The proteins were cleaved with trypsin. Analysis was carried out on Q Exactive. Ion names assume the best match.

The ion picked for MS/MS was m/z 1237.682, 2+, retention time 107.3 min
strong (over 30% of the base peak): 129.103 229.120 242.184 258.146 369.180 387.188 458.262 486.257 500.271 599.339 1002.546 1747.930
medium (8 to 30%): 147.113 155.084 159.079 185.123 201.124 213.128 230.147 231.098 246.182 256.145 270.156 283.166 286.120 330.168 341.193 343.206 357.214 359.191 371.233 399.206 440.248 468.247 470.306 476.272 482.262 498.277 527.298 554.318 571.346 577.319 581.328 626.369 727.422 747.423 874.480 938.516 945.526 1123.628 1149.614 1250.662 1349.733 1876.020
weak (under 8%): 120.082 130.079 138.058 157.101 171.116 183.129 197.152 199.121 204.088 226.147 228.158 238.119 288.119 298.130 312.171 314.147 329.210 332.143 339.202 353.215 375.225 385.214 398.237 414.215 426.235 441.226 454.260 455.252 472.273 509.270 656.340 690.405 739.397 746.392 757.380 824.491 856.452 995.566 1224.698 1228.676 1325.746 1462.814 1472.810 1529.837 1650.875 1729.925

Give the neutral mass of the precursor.
The value is 2473.349 Da, the product of (m/z − 1.00728) and 2.

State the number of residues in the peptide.
24 amino acid residues.

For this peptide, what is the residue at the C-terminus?
It is lysine (K).

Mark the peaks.
147.113 y1+ +K; 246.182 y2+ +V; 375.225 y3+ +E; 476.272 y4+ +T; 577.319 y5+ +T; 690.405 y6+ +L; 747.423 y7+ +G; 945.526 y9+ +PT; 1002.546 y10+ +G; 1149.614 y11+ +F; 1250.662 y12+ +T; 1349.733 y13+ +V; 1462.814 y14+ +L; 1650.875 y16+ +GM; 1747.930 y17+ +P; 1876.020 y18+ +K; 938.516 y18++; 1123.628 y22++; 229.120 b2+ +VE; 330.168 b3+ +T; 387.188 b4+ +G; 486.257 b5+ +V; 599.339 b6+ +I; 824.491 b8+ +KP; 1224.698 b12+; 1325.746 b13+ +T; 1472.810 b14+ +F; 1529.837 b15+ +G; 129.103 y1-H2O+; 357.214 y3-H2O+; 458.262 y4-H2O+; 1729.925 y17-H2O+; 369.180 b4-H2O+; 468.247 b5-H2O+; 581.328 b6-H2O+; 201.124 a2+; 359.191 a4+; 571.346 a6+; 1228.676 parent-H2O++; 231.098 internal ET; 242.184 internal IK; 258.146 internal TGV; 286.120 internal PGM; 288.119 internal ETG; 332.143 internal TTE; 399.206 internal PGML; 414.215 internal KPGM; 498.277 internal PGMLV; 120.082 imm. F

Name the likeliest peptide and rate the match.
VETGVIKPGMLVTFGPTGLTTEVK
Confidence: 99%

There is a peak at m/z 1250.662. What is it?
The signal at m/z 1250.662 is annotated y12+: the last 12 residues (TFGPTGLTTEVK), charge 1+.